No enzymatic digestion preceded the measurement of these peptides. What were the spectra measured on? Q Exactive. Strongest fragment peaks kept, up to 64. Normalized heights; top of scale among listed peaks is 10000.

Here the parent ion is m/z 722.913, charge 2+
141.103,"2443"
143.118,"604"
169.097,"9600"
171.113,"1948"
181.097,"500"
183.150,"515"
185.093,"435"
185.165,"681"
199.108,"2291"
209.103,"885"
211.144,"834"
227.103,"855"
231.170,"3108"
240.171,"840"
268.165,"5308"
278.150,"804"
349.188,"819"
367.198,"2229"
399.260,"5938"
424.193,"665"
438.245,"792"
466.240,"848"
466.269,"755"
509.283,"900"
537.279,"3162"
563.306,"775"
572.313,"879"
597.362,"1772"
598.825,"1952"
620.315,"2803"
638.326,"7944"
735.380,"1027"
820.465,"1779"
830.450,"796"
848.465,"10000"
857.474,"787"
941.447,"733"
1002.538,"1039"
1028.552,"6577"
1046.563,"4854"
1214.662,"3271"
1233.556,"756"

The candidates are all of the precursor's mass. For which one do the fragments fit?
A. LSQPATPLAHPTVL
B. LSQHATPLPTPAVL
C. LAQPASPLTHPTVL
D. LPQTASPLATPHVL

Answer: B, LSQHATPLPTPAVL. b and y ions with a match: 2 for A, 11 for B, 2 for C and 3 for D.

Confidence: secure, 99%
What each peak is: b8+ = 848.465, int PA = 169.097, b6+ = 638.326, b10-H2O+ = 1028.552, y4+ = 399.260, int PAV = 268.165, b10+ = 1046.563, b12+ = 1214.662, b5+ = 537.279, y2+ = 231.170, b6-H2O+ = 620.315, int PA-CO = 141.103, int TP = 199.108, int PTPA = 367.198, b12-H2O++ = 598.825, int AV = 171.113, a8+ = 820.465, y6+ = 597.362, b7+ = 735.380, a5+ = 509.283, int HA = 209.103, b11++ = 572.313, b4+ = 466.240, int PL = 211.144, b8-H2O+ = 830.450, a4+ = 438.245, b11-H2O++ = 563.306, int PTPAV = 466.269, int SQHA = 424.193, int AV-CO = 143.118, int PL-CO = 183.150, int TP-H2O = 181.097